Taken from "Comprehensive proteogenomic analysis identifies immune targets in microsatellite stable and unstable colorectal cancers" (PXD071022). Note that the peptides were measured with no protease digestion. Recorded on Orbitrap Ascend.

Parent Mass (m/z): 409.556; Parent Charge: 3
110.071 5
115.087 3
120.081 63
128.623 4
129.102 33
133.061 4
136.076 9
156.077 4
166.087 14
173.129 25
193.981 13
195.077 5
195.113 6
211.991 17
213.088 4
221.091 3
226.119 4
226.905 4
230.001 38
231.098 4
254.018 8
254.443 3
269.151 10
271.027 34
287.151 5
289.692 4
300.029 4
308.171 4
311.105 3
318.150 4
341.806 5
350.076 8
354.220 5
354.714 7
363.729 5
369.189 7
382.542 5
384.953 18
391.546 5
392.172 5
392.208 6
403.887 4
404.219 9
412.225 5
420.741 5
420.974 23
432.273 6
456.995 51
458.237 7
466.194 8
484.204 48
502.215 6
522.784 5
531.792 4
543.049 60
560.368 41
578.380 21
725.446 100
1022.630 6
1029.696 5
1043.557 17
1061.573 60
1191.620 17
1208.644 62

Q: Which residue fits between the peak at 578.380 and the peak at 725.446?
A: For a gap of 147.066, the match is phenylalanine (F), with residue mass 147.068.

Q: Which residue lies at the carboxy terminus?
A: F, phenylalanine.

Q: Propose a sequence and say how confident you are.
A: EEKDFRKKF (prob. 99%)

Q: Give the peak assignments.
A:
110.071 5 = ?
115.087 3 = ?
120.081 63 = Imm-F
128.623 4 = ?
129.102 33 = ?
133.061 4 = ?
136.076 9 = ?
156.077 4 = ?
166.087 14 = y1
173.129 25 = ?
193.981 13 = ?
195.077 5 = ?
195.113 6 = ?
211.991 17 = ?
213.088 4 = ?
221.091 3 = ?
226.119 4 = ?
226.905 4 = ?
230.001 38 = ?
231.098 4 = a2
254.018 8 = ?
254.443 3 = ?
269.151 10 = ?
271.027 34 = ?
287.151 5 = ?
289.692 4 = y4(2+)
300.029 4 = ?
308.171 4 = ?
311.105 3 = ?
318.150 4 = ?
341.806 5 = ?
350.076 8 = ?
354.220 5 = ?
354.714 7 = y5-NH3(2+)
363.729 5 = ?
369.189 7 = ?
382.542 5 = ?
384.953 18 = ?
391.546 5 = ?
392.172 5 = ?
392.208 6 = ?
403.887 4 = ?
404.219 9 = ?
412.225 5 = y6-NH3(2+)
420.741 5 = y6(2+)
420.974 23 = ?
432.273 6 = int. FRK
456.995 51 = ?
458.237 7 = b7-H2O(2+)
466.194 8 = ?
484.204 48 = b4-H2O
502.215 6 = b4
522.784 5 = b8-NH3(2+)
531.792 4 = ?
543.049 60 = ?
560.368 41 = y4-H2O
578.380 21 = y4
725.446 100 = y5
1022.630 6 = ?
1029.696 5 = ?
1043.557 17 = b8-H2O
1061.573 60 = b8
1191.620 17 = ?
1208.644 62 = ?

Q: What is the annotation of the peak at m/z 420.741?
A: The peak at m/z 420.741 is y6(2+): the last 6 residues (DFRKKF), charge 2+.

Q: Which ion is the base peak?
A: Peak m/z 725.446 -> y5: the last 5 residues (FRKKF), charge 1+.

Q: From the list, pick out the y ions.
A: y1, y4, y5 and y6.